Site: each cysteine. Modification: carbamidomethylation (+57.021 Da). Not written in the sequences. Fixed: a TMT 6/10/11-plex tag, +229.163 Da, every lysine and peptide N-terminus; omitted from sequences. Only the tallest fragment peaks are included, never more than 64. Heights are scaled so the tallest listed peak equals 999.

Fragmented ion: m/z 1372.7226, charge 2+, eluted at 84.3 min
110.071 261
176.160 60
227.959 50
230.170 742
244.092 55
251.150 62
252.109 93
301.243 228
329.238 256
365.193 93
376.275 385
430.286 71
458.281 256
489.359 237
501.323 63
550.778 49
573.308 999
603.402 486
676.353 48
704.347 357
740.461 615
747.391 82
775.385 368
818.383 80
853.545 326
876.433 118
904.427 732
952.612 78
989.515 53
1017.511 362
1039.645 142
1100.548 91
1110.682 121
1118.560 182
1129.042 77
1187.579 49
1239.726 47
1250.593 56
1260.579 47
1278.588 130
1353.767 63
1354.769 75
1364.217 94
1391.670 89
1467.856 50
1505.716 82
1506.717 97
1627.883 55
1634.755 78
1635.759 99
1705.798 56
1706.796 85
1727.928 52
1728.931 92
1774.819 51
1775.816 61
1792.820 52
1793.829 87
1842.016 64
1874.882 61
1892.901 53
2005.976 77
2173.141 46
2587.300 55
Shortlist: {"VEDMAELTCLNEASVLHNIK": "high, 99%"}
PTMs: only the fixed ones | Theoretical neutral mass: 2743.4290 Da | Precursor error: +0.6 ppm | Bond coverage: 19 of 19 | Order not shown by the fragments: none
What each peak is: 110.07 H immonium, 230.17 whole tag, 244.09 int(NE), 251.15 int(LH), 252.11 int(HN), 301.24 a1, 329.24 b1, 365.19 int(LHN), 376.28 y1, 430.29 a2, 458.28 b2, 489.36 y2, 573.31 b3, 603.40 y3, 676.35 a4, 704.35 b4, 740.46 y4, 747.39 a5, 775.39 b5, 853.55 y5, 876.43 a6, 904.43 b6, 952.61 y6, 989.52 a7, 1017.51 b7, 1039.65 y7, 1100.55 b8-H2O, 1110.68 y8, 1118.56 b8, 1239.73 y9, 1250.59 a9, 1260.58 b9-H2O, 1278.59 b9, 1353.77 y10, 1354.77 y10 13C, 1364.22 p-NH3(2+), 1391.67 b10, 1505.72 b11, 1506.72 b11 13C, 1634.76 b12, 1635.76 b12 13C, 1705.80 b13, 1706.80 b13 13C, 1727.93 y13, 1728.93 y13 13C, 1774.82 b14-H2O, 1775.82 b14-NH3, 1792.82 b14, 1793.83 b14 13C, 1874.88 b15-NH3

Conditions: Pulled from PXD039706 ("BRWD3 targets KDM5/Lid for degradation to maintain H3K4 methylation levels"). Taxonomy: Drosophila melanogaster. Recorded for this sample: material: embryos; time: 18-24 h after egg laying; extract: anti-HA immunoprecipitation; mixed conditions: BRWD3-HA IP and Oregon-R control IP, 3 replicates each. enzyme=trypsin. Spectra were recorded on Orbitrap Fusion using HCD fragmentation.